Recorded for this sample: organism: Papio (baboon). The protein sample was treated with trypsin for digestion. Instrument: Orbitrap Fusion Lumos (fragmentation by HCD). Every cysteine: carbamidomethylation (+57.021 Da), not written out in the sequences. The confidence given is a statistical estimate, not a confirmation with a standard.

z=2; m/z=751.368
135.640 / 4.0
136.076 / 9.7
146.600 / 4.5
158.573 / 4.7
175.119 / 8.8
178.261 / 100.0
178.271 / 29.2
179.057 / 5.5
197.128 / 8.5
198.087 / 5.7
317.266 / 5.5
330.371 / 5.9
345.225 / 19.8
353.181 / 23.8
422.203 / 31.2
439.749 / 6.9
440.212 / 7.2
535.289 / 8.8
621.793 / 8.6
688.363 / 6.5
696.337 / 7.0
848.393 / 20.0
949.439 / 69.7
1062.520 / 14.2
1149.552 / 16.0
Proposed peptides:
  [Gln->pyro-Glu]-QIQSLTCEVDGLR	0.99
PTMs: cyclisation to pyroglutamate on the N-terminus | Molecular formula: C62H104N18O23S | Monoisotopic mass: 1500.7242 Da | Explained intensity: 54% | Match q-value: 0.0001 | From protein: Peripherin (PRPH, A0A8I5R537) | Residues: 318-330 | Order not fixed by the main ion series: Q1-Q3, E8-D10, G11-L12
Peak labels: y1+ = 175.119, a2+ = 197.128, y3+ = 345.225, b3+ = 353.181, b4-H2O+ = 422.203, b4+ = 440.212, b5-H2O+ = 535.289, y6+ = 688.363, y7+ = 848.393, y8+ = 949.439, y9+ = 1062.520, y10+ = 1149.552